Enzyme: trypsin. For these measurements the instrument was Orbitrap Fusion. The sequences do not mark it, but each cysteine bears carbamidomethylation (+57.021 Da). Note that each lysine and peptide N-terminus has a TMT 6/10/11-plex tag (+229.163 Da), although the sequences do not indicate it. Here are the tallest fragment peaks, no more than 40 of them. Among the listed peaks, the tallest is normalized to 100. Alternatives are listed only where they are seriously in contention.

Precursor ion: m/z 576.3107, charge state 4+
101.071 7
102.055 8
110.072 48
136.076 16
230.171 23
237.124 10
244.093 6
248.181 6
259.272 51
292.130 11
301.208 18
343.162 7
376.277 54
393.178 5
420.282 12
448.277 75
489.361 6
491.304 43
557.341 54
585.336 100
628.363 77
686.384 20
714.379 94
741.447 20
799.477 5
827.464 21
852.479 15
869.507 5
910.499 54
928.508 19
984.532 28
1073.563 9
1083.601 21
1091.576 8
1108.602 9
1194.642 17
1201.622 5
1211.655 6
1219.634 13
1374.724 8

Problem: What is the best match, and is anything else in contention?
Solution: AFHELTYQVDQLHDK
Est. probability: 99%

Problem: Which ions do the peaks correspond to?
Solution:
immonium Q	101.071
immonium E	102.055
immonium H	110.072
immonium Y	136.076
whole tag	230.171
int DQ	244.093
int YQ	292.130
b1	301.208
int QVD	343.162
y1	376.277
int TYQ	393.178
a2	420.282
b2	448.277
y2	491.304
a3	557.341
b3	585.336
y3	628.363
a4	686.384
b4	714.379
y4	741.447
b5	827.464
y5-NH3	852.479
y5	869.507
b6-H2O	910.499
b6	928.508
y6	984.532
b7-H2O	1073.563
y7	1083.601
b7	1091.576
y8-NH3	1194.642
b8-H2O	1201.622
y8	1211.655
b8	1219.634
y9	1374.724

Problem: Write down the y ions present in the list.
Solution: y1, y2, y3, y4, y5, y6, y7, y8 and y9.

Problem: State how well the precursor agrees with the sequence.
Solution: The error is -1.0 ppm relative to the theoretical m/z of 576.3113.

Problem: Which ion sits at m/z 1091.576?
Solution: The ion at m/z 1091.576 is b7, corresponding to the first 7 residues (AFHELTY), charge 1+.

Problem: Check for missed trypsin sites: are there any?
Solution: Zero missed sites.